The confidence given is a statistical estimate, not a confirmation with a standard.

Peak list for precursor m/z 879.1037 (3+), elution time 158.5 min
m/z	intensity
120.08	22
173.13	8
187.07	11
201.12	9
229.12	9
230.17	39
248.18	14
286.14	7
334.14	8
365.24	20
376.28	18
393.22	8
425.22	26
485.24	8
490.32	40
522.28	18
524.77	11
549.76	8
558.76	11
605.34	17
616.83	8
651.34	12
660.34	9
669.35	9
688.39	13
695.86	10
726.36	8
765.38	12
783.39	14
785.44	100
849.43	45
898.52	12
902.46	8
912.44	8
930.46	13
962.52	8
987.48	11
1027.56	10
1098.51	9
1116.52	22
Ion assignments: 376.28 is y1, 490.32 is y2, 605.34 is y3, 849.43 is y5, 425.22 is y5^2, 962.52 is y6, 522.28 is b2, 669.35 is b3, 726.36 is b4, 783.39 is b5, 930.46 is b6, 987.48 is b7, 1116.52 is b8, 688.39 is y4-64, 785.44 is y5-64, 393.22 is y5-64^2, 898.52 is y6-64, 1027.56 is y7-64, 651.34 is b3-18, 765.38 is b5-18, 912.44 is b6-18, 1098.51 is b8-18, 902.46 is a6, 173.13 is SI-28 internal, 187.07 is GE internal, 201.12 is SI internal, 229.12 is EV internal, 286.14 is GEV internal, 334.14 is FGE internal, 120.08 is imm F, 230.17 is whole tag
Best match: (+229.16)-EYFGGFGEVESIELPM(+15.99)DNK(+229.16) [secure, 99%]
Modified residues: a TMT 6/10/11-plex tag on the N-terminus, oxidation on M16 and a TMT 6/10/11-plex tag on K19
Calculated mass: 2634.2929 Da
Intensity explained: 85%
Cleavages seen: 12 of 18
From protein: Heterogeneous nuclear ribonucleoprotein D0 (HNRNPD, Q14103)
Position in protein: 200-218
Species: Homo sapiens
Observed mass: 2634.289 Da
Order not fixed by the main ion series: E1-Y2, V9-E13, P15-M16

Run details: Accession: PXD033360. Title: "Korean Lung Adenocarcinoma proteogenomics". The sample analysed here came from Homo sapiens. Sample details: material: lung tissue; clinical group: never-smoker lung adenocarcinoma without EGFR or ALK alteration; extract: tryptic peptides, high-pH reversed-phase fraction, global proteome; fraction: 11. Enzymatic digestion was performed using trypsin. Instrument: Q Exactive (fragmentation by HCD).